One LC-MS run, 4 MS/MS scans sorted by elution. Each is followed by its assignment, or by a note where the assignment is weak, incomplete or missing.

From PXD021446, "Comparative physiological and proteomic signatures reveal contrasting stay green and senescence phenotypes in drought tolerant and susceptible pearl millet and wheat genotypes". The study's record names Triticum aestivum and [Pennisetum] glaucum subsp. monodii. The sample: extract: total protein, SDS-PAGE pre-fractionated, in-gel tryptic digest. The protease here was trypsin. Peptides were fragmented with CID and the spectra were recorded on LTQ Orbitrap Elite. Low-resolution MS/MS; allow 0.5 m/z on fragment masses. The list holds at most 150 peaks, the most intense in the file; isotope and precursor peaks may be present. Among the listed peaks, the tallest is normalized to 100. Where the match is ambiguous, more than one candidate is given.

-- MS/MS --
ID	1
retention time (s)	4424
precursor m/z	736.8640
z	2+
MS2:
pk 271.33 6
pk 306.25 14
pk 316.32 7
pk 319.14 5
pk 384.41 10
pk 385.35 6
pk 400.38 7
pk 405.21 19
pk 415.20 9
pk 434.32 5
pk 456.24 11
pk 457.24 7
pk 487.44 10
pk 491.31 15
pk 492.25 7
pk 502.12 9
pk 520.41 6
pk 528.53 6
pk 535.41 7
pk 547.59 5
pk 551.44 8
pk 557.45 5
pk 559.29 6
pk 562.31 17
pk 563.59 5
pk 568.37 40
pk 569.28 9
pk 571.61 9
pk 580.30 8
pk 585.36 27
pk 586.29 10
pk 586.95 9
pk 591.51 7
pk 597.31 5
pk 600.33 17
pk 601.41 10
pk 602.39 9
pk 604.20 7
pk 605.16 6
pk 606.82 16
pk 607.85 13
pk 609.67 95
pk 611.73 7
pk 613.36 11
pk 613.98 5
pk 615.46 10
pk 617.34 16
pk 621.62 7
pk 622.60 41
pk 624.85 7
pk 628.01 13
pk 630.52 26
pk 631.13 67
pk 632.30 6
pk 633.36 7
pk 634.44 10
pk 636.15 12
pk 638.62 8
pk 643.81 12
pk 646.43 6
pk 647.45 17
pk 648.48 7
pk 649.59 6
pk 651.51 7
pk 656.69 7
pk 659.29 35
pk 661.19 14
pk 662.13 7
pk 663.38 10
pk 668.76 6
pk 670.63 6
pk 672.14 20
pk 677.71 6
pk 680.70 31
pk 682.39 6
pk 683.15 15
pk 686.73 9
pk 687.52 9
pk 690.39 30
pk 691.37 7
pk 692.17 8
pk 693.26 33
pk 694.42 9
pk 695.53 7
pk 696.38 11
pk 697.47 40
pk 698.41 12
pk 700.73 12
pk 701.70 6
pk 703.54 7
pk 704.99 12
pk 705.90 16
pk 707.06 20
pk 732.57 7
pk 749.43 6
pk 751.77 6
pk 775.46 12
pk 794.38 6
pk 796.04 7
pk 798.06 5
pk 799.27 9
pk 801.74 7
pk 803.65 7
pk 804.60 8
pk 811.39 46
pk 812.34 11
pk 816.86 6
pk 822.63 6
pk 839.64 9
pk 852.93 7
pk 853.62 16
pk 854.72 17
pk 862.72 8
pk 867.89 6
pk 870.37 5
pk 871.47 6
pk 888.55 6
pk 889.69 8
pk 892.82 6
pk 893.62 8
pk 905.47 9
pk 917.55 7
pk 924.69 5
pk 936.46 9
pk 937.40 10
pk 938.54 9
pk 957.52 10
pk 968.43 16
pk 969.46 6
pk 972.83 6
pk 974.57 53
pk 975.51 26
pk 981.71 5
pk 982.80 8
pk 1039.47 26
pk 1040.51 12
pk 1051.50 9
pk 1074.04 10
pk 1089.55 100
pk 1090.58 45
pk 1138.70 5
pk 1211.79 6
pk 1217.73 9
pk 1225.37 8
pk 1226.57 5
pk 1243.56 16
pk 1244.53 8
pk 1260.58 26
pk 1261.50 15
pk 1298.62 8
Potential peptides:
  IVK(+43.01)DYNEYVMR - 0.85
Fragment matches:
| m/z | ion |
|---|---|
| 306.25 | y2 |
| 384.41 | b3 |
| 405.21 | y3 |
| 568.37 | y4 |
| 569.28 | y4 13C |
| 631.13 | y9²⁺ |
| 680.70 | y10²⁺ |
| 697.47 | y5 |
| 698.41 | y5 13C |
| 794.38 | y6-NH3 |
| 811.39 | y6 |
| 812.34 | y6 13C |
| 888.55 | b7-NH3 |
| 905.47 | b7 |
| 957.52 | y7-NH3 |
| 974.57 | y7 |
| 975.51 | y7 13C |
| 1051.50 | b8-NH3 |
| 1089.55 | y8 |
| 1090.58 | y8 13C |
| 1260.58 | y9 |
| 1261.50 | y9 13C |
| 1298.62 | b10 |

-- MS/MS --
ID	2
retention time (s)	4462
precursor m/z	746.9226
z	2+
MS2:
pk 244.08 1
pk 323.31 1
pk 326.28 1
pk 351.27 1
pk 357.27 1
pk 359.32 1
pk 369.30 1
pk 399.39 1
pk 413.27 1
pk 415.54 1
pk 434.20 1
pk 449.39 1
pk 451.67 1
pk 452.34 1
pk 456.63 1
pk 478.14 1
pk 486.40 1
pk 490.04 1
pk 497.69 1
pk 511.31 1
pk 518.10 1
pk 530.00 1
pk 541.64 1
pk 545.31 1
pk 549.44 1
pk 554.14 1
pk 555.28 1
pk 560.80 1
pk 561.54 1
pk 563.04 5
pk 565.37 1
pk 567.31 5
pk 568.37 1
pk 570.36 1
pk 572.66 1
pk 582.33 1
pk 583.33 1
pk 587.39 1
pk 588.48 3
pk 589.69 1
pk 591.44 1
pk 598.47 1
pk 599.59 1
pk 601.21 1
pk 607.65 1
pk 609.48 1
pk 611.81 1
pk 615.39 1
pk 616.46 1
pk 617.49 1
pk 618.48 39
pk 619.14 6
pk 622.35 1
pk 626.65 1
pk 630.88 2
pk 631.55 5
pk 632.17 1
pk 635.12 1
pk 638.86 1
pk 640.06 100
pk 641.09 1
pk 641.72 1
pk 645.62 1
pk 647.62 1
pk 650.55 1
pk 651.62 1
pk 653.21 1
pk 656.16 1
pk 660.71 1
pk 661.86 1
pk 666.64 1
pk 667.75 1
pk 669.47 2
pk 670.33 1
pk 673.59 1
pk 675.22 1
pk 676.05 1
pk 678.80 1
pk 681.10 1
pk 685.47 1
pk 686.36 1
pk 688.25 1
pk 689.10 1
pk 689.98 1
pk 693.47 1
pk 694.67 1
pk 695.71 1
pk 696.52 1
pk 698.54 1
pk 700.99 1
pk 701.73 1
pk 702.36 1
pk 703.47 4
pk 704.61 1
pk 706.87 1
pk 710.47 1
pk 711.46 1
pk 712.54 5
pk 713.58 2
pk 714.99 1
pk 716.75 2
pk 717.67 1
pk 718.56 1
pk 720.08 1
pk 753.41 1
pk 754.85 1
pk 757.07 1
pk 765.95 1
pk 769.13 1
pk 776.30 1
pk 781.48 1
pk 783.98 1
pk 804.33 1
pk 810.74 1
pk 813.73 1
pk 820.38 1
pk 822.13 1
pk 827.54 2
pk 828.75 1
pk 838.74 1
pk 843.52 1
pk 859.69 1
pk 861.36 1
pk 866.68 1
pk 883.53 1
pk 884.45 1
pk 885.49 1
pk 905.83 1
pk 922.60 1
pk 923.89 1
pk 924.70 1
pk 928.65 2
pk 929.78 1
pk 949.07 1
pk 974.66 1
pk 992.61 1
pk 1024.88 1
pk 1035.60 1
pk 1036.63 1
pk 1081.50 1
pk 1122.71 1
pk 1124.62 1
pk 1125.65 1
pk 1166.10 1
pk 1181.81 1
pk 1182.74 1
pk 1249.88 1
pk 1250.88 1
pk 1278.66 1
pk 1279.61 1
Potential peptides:
  TLPGPVTDPSKLPK(+43.01) - 0.20
  TLPGPVTDPSK(+43.01)LPK - 0.15
Fragment matches, assuming the first:
| m/z | ion |
|---|---|
| 563.04 | y10²⁺ |
| 640.06 | y12²⁺ |
| 712.54 | y6 |
| 713.58 | y6 13C |
| 827.54 | y7 |
| 928.65 | y8 |
| 929.78 | y8 13C |

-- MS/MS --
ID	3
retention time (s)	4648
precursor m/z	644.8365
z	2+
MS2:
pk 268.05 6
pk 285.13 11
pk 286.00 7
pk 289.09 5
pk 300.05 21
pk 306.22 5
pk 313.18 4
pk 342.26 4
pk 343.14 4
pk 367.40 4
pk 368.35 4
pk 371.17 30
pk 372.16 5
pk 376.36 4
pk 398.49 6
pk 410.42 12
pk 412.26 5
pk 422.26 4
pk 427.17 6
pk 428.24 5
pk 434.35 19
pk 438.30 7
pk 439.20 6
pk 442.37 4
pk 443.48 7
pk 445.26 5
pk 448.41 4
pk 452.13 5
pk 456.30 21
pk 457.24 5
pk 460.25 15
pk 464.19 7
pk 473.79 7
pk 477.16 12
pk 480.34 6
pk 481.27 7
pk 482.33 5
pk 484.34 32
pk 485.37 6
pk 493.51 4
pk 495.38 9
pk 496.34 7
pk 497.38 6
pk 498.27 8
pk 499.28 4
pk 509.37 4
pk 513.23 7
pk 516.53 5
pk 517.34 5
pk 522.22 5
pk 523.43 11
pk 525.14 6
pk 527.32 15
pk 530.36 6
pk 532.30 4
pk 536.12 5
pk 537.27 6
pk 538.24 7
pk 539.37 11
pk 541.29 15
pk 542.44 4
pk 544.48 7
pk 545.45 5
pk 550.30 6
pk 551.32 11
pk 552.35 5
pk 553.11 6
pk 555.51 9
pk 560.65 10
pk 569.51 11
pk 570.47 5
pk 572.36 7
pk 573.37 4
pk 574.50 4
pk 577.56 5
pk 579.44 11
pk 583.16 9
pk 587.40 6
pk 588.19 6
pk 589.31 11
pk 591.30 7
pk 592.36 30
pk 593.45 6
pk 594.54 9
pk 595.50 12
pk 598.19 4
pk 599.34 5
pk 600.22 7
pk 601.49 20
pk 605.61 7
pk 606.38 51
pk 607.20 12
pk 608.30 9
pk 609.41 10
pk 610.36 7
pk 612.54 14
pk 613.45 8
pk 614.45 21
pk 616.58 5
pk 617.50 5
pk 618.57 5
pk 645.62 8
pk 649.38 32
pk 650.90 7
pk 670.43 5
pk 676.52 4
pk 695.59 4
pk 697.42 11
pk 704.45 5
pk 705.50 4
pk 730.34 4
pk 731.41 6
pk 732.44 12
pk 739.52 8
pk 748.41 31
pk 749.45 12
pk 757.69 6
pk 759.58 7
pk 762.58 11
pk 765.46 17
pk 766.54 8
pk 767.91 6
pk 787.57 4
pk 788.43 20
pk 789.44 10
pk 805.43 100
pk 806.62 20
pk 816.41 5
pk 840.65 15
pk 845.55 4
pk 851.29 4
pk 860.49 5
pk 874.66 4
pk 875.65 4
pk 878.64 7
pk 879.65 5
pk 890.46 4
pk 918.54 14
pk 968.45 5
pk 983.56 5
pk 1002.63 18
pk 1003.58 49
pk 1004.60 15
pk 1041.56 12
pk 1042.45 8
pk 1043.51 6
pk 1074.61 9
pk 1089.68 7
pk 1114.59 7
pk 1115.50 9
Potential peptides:
  ALDALGVGDK(+43.01)MR - 0.85
Fragment matches:
| m/z | ion |
|---|---|
| 300.05 | b3 |
| 306.22 | y2 |
| 371.17 | b4 |
| 372.16 | b4 13C |
| 456.30 | a5 |
| 477.16 | y3 |
| 484.34 | b5 |
| 485.37 | b5 13C |
| 495.38 | y9²⁺ |
| 541.29 | b6 |
| 542.44 | b6 13C |
| 592.36 | y4 |
| 593.45 | y4 13C |
| 609.41 | y11²⁺ |
| 649.38 | y5 |
| 697.42 | b8 |
| 731.41 | y6-NH3 |
| 748.41 | y6 |
| 749.45 | y6 13C |
| 788.43 | y7-NH3 |
| 789.44 | y7-NH3 13C |
| 805.43 | y7 |
| 806.62 | y7 13C |
| 918.54 | y8 |
| 983.56 | b10 |
| 1114.59 | b11 |

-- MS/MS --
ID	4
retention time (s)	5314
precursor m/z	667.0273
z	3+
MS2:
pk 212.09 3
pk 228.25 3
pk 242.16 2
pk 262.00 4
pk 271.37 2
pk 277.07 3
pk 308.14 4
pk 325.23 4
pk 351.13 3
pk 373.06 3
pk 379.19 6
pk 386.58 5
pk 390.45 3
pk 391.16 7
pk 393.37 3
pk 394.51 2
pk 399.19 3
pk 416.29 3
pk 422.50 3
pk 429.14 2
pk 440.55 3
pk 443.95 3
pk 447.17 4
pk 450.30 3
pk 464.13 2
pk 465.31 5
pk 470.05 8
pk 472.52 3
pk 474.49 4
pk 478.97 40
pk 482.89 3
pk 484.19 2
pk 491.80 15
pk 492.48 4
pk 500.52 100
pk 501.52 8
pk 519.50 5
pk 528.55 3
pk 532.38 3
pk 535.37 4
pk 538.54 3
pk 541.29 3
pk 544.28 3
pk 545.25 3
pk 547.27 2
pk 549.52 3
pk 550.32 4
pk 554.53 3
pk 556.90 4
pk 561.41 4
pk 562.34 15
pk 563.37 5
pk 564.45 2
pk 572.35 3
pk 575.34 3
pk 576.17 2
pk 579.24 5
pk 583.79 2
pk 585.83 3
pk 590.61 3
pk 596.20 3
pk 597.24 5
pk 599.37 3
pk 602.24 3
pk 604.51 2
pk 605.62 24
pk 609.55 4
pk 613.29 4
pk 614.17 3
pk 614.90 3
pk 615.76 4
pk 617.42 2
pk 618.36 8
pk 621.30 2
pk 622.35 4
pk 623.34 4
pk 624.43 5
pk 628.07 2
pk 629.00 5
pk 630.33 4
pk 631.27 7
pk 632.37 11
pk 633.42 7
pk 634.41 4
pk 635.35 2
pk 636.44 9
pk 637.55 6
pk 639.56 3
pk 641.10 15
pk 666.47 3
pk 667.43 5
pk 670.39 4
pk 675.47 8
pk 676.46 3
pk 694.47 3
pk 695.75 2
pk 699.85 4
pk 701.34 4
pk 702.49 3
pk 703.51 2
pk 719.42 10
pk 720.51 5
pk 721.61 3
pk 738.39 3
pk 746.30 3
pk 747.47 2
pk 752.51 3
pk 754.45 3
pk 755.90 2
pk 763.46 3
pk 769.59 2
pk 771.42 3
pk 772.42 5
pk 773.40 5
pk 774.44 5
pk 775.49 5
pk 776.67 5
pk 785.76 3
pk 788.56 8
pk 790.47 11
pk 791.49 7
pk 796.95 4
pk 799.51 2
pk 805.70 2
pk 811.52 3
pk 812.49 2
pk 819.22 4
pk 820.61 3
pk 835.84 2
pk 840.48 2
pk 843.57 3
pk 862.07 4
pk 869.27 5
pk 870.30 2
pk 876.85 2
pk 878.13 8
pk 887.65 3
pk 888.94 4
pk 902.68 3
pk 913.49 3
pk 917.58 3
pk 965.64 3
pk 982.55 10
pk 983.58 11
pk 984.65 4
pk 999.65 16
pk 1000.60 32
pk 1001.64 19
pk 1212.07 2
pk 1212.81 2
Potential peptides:
  VAFENGTAPIPNLIK(+43.01)ESR - 0.90
Fragment matches:
| m/z | ion |
|---|---|
| 491.80 | b10-H2O²⁺ |
| 500.52 | y8²⁺ |
| 562.34 | y4 |
| 563.37 | y4 13C |
| 605.62 | y10²⁺ |
| 618.36 | b6 |
| 641.10 | y11²⁺ |
| 675.47 | y5 |
| 676.46 | y5 13C |
| 719.42 | b7 |
| 720.51 | b7 13C |
| 788.56 | y6 |
| 790.47 | b8 |
| 902.68 | y7 |
| 982.55 | b10-H2O or y8-NH3 |
| 983.58 | b10-NH3 |
| 984.65 | b10-NH3 13C |
| 999.65 | y8 |
| 1000.60 | b10 |
| 1001.64 | b10 13C |